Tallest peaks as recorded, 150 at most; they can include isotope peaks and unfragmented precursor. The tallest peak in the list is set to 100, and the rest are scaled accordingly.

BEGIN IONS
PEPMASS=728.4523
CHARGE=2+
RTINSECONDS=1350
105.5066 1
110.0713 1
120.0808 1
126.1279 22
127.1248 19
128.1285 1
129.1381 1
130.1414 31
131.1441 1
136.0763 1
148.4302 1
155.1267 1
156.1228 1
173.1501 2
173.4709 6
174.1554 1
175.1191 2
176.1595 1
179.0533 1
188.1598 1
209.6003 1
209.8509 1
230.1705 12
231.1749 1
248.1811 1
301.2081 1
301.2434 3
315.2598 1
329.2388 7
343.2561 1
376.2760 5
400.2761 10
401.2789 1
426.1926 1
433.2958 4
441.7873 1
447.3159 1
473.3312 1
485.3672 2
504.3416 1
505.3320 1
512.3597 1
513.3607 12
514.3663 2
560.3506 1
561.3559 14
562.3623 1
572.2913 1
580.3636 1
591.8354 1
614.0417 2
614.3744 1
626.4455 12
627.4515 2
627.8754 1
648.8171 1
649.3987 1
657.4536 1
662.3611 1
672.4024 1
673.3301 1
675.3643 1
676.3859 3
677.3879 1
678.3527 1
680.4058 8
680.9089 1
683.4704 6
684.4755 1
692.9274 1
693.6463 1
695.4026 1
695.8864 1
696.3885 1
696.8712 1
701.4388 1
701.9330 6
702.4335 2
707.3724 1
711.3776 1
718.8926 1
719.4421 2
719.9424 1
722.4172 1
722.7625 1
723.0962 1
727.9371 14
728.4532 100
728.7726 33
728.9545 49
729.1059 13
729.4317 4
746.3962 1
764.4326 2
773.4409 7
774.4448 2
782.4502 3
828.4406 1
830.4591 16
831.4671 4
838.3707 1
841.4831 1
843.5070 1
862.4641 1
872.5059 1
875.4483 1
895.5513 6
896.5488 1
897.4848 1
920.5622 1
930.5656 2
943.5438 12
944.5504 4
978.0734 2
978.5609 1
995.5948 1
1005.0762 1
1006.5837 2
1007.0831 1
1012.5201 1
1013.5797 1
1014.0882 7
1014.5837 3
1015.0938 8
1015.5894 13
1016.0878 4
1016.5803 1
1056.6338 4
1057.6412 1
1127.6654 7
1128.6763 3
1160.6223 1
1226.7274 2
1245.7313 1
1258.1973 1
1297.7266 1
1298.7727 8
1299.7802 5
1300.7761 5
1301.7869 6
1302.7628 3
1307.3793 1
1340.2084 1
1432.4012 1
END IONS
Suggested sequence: [TMT6plex]-VAILGPN[Deamidated]GAGK[TMT6plex]
Match probability: 50%
Alternative assignments: [TMT6plex]-VAIIGPN[Deamidated]GAGK[TMT6plex], 50%
Mass alone cannot separate the I and L versions.
Neutral mass: 1454.890 Da
Marked peaks for the first candidate:
728.4532,parent^2
728.9545,parent^2+i
130.1414,reporter ion
126.1279,reporter ion
127.1248,reporter ion
830.4591,y7
561.3559,y4
943.5438,y8
230.1705,whole tag
626.4455,b4
513.3607,b3
400.2761,b2
773.4409,y6
1127.6654,y10
329.2388,b1
895.5513,b7
683.4704,b5
376.2760,y1
433.2958,y2
1056.6338,y9
831.4671,y7+i
944.5504,y8+i
301.2434,a1
676.3859,y5
1128.6763,y10+i
774.4448,y6+i
485.3672,a3
514.3663,b3+i
719.4421,parent-18^2
1006.5837,b9-17
627.4515,b4+i
129.1381,reporter ion
504.3416,y3
719.9424,parent-18^2+i
128.1285,reporter ion
1057.6412,y9+i
562.3623,y4+i
401.2789,b2+i
896.5488,b7+i
131.1441,reporter ion
677.3879,y5+i
684.4755,b5+i
231.1749,whole tag+i

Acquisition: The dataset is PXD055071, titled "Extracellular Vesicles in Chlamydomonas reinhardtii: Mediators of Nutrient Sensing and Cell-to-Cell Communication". Sample organism: Chlamydomonas reinhardtii. Conditions of this sample: material: extracellular vesicles from culture medium. The digest was prepared with trypsin. Acquisition: HCD on Orbitrap Fusion.